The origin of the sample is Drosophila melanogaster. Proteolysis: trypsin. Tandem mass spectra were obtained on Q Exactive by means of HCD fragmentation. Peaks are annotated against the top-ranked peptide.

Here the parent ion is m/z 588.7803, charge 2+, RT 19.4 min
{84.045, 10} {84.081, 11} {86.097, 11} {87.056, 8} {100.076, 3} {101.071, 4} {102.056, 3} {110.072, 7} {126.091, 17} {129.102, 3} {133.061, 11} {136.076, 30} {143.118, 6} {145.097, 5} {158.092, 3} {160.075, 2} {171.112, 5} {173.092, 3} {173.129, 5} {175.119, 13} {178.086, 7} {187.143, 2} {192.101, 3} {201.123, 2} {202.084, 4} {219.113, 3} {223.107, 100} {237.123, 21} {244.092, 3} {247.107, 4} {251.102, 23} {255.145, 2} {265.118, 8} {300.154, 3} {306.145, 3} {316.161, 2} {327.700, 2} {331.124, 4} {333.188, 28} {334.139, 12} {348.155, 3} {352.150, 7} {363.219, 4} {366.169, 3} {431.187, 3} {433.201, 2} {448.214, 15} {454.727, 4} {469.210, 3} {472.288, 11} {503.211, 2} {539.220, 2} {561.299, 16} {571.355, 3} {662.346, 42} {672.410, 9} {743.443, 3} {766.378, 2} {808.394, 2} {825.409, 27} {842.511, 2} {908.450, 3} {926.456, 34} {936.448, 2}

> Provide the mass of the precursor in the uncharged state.
1175.546 Da, obtained as 2 × (m/z − 1.00728).

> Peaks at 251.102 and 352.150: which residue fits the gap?
The residue matching the gap of 101.048 is threonine (T), residue mass 101.048.

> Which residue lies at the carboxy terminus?
Arginine, i.e. R.

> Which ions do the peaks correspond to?
86.097 (immonium L/I), 136.076 (immonium Y), 158.092 (y1-NH3), 175.119 (y1), 223.107 (a2), 237.123 (int. YT-CO), 247.107 (int. YT-H2O), 251.102 (b2), 265.118 (int. YT), 316.161 (y3-NH3), 333.188 (y3), 334.139 (b3-H2O), 348.155 (int. TYT-H2O), 352.150 (b3), 366.169 (int. TYT), 431.187 (y4-NH3), 448.214 (y4), 454.727 (y8-H2O++), 561.299 (y5), 662.346 (y6), 825.409 (y7), 908.450 (y8-H2O), 926.456 (y8)

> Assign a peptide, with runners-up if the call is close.
SYTYTIDSAR
Estimated confidence: confident, 99%

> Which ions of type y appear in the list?
y1, y3, y4, y5, y6, y7 and y8.